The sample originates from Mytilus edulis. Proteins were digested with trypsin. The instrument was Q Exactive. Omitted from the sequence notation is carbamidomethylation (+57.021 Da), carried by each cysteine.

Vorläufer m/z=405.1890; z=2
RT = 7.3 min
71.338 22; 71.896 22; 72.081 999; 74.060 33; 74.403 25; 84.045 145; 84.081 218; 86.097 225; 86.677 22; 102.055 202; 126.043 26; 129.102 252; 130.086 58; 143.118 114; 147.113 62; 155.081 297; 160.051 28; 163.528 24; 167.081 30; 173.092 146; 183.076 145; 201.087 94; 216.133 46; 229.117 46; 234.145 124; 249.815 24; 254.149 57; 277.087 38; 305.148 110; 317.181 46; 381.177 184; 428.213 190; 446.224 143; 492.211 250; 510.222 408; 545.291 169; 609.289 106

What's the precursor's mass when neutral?
Take the m/z, subtract 1.00728, multiply what remains by 2, and you get 808.363 Da.

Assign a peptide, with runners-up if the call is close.
EAVEM(ox)SK
Conf.: 99%

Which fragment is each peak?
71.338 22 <unknown>; 71.896 22 <unknown>; 72.081 999 <Imm-V>; 74.060 33 <unknown>; 74.403 25 <unknown>; 84.045 145 <Imm-E-H2O>; 84.081 218 <Imm-K-NH3>; 86.097 225 <unknown>; 86.677 22 <unknown>; 102.055 202 <a1+>; 126.043 26 <unknown>; 129.102 252 <y1-H2O+>; 130.086 58 <y1-NH3+>; 143.118 114 <unknown>; 147.113 62 <y1+>; 155.081 297 <unknown>; 160.051 28 <unknown>; 163.528 24 <unknown>; 167.081 30 <unknown>; 173.092 146 <a2+>; 183.076 145 <b2-H2O+>; 201.087 94 <b2+>; 216.133 46 <y2-H2O+>; 229.117 46 <int(VE)>; 234.145 124 <y2+>; 249.815 24 <unknown>; 254.149 57 <unknown>; 277.087 38 <int(EM(ox))>; 305.148 110 <y5++>; 317.181 46 <y3-CH4SO+>; 381.177 184 <y3+>; 428.213 190 <unknown>; 446.224 143 <y4-CH4SO+>; 492.211 250 <y4-H2O+>; 510.222 408 <y4+>; 545.291 169 <y5-CH4SO+>; 609.289 106 <y5+>